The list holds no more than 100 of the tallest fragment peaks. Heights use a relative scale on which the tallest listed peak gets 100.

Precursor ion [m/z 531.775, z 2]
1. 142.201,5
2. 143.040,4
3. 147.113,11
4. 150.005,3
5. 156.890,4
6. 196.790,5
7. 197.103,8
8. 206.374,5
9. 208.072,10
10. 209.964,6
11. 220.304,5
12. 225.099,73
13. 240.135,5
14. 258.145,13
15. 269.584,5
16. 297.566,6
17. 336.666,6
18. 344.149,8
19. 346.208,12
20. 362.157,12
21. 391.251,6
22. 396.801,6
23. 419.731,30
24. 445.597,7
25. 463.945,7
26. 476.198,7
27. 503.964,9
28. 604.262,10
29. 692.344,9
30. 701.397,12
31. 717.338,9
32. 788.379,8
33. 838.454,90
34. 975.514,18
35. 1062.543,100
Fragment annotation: 147.113 -> y1+ | 197.103 -> a2+ | 225.099 -> b2+ | 258.145 -> y2-NH3+ | 344.149 -> b3-H2O+ | 346.208 -> y3+ | 362.157 -> b3+ | 419.731 -> y7++ | 476.198 -> b4+ | 604.262 -> b5+ | 701.397 -> y6+ | 717.338 -> b6+ | 788.379 -> b7+ | 838.454 -> y7+ | 975.514 -> y8+ | 1062.543 -> p+
Top candidate: SHHNQLAQK - 99%
Modified residues: none; Molecular formula: C44H71N17O14; Explained intensity: 79%; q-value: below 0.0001; Precursor neutral mass: 1061.535 Da; Peptide ends: one end was not made by the enzyme

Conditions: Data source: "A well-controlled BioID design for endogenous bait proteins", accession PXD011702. Origin (species): Homo sapiens. Sample details: strain: HCT116; material: cells; treatment: doxorubicin and biotin; dose: doxorubicin 1 µM; biotin 50 µM; time: 24 h; medium: McCoy's 5A with dialyzed FBS; extract: streptavidin enrichment of biotinylated proteins. Proteins were subjected to digestion with trypsin. Data acquired on Q Exactive. Peaks come from MaxQuant's processed lists, in which most multiply charged fragments are given as 1+.